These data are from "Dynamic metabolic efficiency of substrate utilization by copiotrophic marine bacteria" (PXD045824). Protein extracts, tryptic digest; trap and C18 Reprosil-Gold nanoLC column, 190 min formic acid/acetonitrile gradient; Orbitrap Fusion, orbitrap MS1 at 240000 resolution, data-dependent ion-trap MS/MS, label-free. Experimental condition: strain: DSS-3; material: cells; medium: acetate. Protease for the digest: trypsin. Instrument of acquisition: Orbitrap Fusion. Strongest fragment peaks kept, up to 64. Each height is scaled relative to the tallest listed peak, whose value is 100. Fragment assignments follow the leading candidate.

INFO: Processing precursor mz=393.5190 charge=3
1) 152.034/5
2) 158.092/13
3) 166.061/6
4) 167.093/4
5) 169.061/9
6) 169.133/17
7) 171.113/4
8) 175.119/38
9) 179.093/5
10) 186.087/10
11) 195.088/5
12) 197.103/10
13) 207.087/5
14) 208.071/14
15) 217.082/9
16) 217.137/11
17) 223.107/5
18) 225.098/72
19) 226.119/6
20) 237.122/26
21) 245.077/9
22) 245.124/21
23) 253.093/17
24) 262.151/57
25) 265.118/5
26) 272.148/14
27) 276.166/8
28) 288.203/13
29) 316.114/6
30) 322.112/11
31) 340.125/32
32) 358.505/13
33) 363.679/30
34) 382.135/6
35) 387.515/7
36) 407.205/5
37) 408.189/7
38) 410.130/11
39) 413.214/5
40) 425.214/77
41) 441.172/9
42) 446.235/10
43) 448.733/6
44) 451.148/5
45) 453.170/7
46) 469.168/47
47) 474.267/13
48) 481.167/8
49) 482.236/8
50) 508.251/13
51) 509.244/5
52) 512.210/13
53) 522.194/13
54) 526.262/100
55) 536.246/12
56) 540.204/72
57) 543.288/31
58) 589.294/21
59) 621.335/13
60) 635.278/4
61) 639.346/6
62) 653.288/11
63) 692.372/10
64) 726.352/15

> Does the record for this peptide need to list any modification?
The answer is no.

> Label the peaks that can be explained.
175.119: y(1), 262.151: y(2), 425.214: y(3), 526.262: y(4), 639.346: y(5), 225.098: b(2), 340.125: b(3), 469.168: b(4), 540.204: b(5), 653.288: b(6), 158.092: y(1)-NH3, 245.124: y(2)-NH3, 407.205: y(3)-H2O, 408.189: y(3)-NH3, 508.251: y(4)-H2O, 621.335: y(5)-H2O, 692.372: y(6)-H2O, 207.087: b(2)-H2O, 322.112: b(3)-H2O, 522.194: b(5)-H2O, 635.278: b(6)-H2O, 197.103: a(2), 441.172: a(4), 512.210: a(5), 387.515: p-H2O^3, 217.082: int(DE-CO), 237.122: int(TY-CO), 245.077: int(DE), 253.093: int(HD), 265.118: int(TY), 316.114: int(DEA), 382.135: int(HDE), 453.170: int(HDEA)

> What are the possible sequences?
SHDEALTYSR (firm)

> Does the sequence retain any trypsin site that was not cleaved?
There are none.

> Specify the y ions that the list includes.
y1, y2, y3, y4 and y5.